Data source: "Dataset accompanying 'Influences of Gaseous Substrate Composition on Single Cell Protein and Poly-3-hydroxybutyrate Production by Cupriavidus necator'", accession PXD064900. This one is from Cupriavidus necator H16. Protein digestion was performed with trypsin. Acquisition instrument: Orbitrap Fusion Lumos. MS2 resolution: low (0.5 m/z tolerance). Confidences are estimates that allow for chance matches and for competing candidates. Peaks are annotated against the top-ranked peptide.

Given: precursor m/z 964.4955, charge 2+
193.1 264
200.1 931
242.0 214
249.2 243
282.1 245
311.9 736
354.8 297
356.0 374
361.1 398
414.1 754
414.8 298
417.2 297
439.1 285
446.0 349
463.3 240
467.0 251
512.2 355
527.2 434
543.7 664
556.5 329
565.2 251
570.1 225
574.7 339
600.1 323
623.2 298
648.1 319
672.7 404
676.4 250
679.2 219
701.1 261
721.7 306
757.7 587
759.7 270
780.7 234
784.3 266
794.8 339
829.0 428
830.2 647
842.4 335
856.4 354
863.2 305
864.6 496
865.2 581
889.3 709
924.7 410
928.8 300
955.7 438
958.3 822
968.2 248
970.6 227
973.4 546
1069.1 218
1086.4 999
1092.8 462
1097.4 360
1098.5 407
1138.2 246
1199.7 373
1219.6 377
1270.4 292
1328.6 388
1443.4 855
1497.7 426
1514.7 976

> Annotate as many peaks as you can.
200.1 b2, 414.1 b4, 446.0 y4, 467.0 b5-18, 543.7 y10^2, 600.1 b6 or y11^2, 701.1 a7, 830.2 y8, 842.4 b8, 865.2 y16^2, 928.8 y17^2, 955.7 precursor-18^2, 958.3 y9, 970.6 b9, 1086.4 y10, 1098.5 b10, 1199.7 y11, 1328.6 y12, 1443.4 y13, 1514.7 y14

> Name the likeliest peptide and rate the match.
AQLTADEIKQNAQAEAAR
Match confidence: very strong
Next best: n/a

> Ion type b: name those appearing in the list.
b2, b4, b8, b9 and b10.

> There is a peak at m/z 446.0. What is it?
m/z 446.0 is y4: the last 4 residues (EAAR), charge 1+.

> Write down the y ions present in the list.
y4, y8, y9, y10, y11, y12, y13, y14, y16 and y17.